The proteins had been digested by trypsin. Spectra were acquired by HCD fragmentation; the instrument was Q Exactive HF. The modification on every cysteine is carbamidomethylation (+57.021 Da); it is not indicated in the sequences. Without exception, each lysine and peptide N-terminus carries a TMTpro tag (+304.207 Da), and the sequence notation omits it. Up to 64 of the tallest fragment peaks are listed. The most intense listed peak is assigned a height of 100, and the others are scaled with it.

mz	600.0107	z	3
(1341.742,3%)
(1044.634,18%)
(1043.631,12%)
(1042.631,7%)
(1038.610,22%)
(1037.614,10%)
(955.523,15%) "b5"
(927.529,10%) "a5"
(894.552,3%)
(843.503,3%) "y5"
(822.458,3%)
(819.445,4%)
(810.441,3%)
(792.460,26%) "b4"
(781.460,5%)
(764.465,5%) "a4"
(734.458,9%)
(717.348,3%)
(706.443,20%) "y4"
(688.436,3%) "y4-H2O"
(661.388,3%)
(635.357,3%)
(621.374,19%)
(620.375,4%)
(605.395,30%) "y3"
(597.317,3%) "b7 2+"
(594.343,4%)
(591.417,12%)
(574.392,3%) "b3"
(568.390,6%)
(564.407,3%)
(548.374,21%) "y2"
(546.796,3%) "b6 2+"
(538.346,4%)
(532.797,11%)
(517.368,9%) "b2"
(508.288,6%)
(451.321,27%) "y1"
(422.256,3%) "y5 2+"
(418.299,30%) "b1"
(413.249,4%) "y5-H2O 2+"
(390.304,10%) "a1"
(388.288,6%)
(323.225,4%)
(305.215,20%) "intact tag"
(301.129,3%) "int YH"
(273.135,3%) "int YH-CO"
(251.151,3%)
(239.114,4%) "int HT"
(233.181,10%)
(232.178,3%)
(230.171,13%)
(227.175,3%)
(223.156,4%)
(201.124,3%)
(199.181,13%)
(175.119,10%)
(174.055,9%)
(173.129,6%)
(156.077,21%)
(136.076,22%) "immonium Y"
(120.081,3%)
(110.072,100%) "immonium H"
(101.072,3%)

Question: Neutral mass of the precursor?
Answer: Neutral mass: 1797.010 Da; formula: (m/z − 1.00728) × 3.

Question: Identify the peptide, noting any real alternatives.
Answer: IVGW[Dioxidation]YHTGPK (highly likely, 90%)

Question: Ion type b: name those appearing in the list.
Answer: b1, b2, b3, b4, b5, b6 and b7.

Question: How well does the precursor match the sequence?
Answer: Theory gives m/z 600.0096; the error is then +1.8 ppm.

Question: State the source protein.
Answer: 26S proteasome non-ATPase regulatory subunit 7 (PSMD7, P51665), residues 91 to 100.